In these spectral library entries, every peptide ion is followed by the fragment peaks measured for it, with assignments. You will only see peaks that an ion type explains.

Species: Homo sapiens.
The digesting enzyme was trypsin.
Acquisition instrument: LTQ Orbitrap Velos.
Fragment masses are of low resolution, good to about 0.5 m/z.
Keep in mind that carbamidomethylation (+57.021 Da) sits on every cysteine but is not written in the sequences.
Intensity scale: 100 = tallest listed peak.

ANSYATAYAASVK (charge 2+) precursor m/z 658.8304
<pre>
333.29 <6> = y3
404.43 <4> = y4
475.41 <4> = y5
489.18 <6> = b5-H2O
507.31 <6> = b5
591.36 <3> = b6-NH3
608.33 <3> = b6
638.48 <17> = y6
639.55 <4> = y6 iso1
650.05 <100> = prec-H2O^2+
709.41 <9> = y7
810.51 <23> = y8
811.52 <7> = y8 iso1
881.55 <19> = y9
882.60 <7> = y9 iso1
984.49 <5> = b10
1044.56 <6> = y10
1054.56 <3> = b11-NH3
1071.59 <17> = b11
1072.52 <6> = b11 iso1
</pre>
Confidence: confident